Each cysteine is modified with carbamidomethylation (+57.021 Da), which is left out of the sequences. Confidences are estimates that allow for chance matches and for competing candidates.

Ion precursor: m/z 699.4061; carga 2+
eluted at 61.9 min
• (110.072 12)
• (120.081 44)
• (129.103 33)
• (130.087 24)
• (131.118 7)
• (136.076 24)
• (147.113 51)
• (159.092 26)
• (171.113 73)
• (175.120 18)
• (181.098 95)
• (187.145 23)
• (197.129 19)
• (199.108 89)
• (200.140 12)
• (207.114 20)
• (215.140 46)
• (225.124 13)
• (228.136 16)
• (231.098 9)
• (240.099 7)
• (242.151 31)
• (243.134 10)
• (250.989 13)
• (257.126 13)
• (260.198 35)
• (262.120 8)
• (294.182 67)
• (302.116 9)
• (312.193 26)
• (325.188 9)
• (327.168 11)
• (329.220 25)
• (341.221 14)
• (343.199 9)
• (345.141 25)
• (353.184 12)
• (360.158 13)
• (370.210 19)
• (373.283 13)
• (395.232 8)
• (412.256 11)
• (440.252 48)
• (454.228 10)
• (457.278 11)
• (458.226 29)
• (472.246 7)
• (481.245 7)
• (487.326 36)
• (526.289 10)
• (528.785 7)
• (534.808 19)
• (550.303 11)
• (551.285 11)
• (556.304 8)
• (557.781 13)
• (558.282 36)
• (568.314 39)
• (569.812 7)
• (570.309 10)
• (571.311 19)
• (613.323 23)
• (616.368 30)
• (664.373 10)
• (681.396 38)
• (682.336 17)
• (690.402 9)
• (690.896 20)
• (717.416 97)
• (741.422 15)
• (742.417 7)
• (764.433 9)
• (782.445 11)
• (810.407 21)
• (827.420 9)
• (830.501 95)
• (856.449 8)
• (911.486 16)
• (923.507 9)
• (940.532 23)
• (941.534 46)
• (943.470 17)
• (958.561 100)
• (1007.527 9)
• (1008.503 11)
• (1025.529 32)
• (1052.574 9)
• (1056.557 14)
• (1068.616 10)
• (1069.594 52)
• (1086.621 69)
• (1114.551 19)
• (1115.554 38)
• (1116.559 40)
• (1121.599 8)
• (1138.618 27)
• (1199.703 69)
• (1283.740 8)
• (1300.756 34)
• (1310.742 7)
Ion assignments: [(129.103, "y1-H2O"), (130.087, "y1-NH3"), (147.113, "y1"), (171.113, "a2"), (181.098, "b2-H2O"), (187.145, "TL-CO internal"), (197.129, "TL-H2O internal"), (199.108, "b2"), (200.140, "NL-CO internal"), (215.140, "TL internal"), (228.136, "NL internal"), (231.098, "TE internal"), (242.151, "LQ internal"), (257.126, "QQ internal"), (260.198, "y2"), (294.182, "b3-H2O"), (312.193, "b3"), (325.188, "TLQ-H2O internal"), (341.221, "NLI internal"), (343.199, "TLQ internal"), (345.141, "TEN internal"), (370.210, "LQQ internal"), (373.283, "y3"), (412.256, "a4"), (440.252, "b4"), (458.226, "ITEN internal"), (472.246, "QITE internal"), (487.326, "y4"), (534.808, "y9-H2O++"), (550.303, "b5-H2O"), (551.285, "b5-NH3"), (568.314, "b5"), (616.368, "y5"), (664.373, "b6-NH3"), (681.396, "b6"), (690.402, "precursor-H2O++"), (690.896, "precursor-NH3++"), (717.416, "y6"), (764.433, "b7-H2O"), (782.445, "b7"), (830.501, "y7"), (911.486, "b8"), (941.534, "y8-NH3"), (958.561, "y8"), (1007.527, "b9-H2O"), (1008.503, "b9-NH3"), (1025.529, "b9"), (1068.616, "y9-H2O"), (1069.594, "y9-NH3"), (1086.621, "y9"), (1121.599, "b10-NH3"), (1138.618, "b10"), (1199.703, "y10"), (1300.756, "y11")]
Suggested sequence: PTLQQITENLIK
How sure: firm, 99%
Alternative assignments: none found
PTMs: none
Precursor error: +3.6 ppm
From protein: BMP/retinoic acid-inducible neural-specific protein 3 (BRINP3, Q76B58)

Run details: Sample source (organism): Homo sapiens. Enzyme: trypsin. Ions fragmented via HCD.